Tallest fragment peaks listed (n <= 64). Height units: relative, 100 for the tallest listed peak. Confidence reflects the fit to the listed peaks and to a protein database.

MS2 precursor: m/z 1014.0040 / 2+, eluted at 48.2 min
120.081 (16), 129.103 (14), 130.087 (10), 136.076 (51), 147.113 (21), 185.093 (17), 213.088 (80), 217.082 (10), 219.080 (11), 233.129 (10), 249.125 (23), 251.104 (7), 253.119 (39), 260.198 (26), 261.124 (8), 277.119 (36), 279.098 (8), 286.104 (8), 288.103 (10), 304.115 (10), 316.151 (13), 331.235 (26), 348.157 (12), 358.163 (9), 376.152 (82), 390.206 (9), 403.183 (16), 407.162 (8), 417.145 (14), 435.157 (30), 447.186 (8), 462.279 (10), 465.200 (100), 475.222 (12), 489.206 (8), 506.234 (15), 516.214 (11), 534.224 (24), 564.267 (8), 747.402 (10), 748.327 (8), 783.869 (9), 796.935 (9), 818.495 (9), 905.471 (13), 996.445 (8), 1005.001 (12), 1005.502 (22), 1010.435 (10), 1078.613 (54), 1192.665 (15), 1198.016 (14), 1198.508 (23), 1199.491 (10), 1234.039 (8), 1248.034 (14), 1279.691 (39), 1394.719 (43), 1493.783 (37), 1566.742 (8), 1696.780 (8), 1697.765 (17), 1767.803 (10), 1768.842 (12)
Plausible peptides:
- MSSEVVDSNPYSRLMALK (high, 99%)
Modified residues: none
Formula: C86H143N23O29S2
Precursor error: +3.5 ppm
Intensity explained: 52%
Backbone bonds with an ion: 12 of 17
Assigned peaks:
147.11 → y1
260.20 → y2
331.24 → y3
462.28 → y4
818.50 → y7
1078.61 → y9
1192.67 → y10
1279.69 → y11
1394.72 → y12
1493.78 → y13
747.40 → y13(2+)
796.94 → y14(2+)
219.08 → b2
435.16 → b4
534.22 → b5
748.33 → b7
1696.78 → b15
1767.80 → b16
129.10 → y1-H2O
130.09 → y1-NH3
288.10 → b3-H2O
417.15 → b4-H2O
516.21 → b5-H2O
407.16 → a4
506.23 → a5
1005.00 → parent-H2O(2+)
1005.50 → parent-NH3(2+)
217.08 → internal SE
233.13 → internal PY-CO
251.10 → internal YS
261.12 → internal PY
286.10 → internal SSE-H2O
304.12 → internal SSE
316.15 → internal SEV
348.16 → internal PYS
403.18 → internal SSEV
136.08 → immonium Y

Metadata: The sample was prepared from Homo sapiens. Enzymatic digestion was performed using trypsin. Fragmentation used: HCD.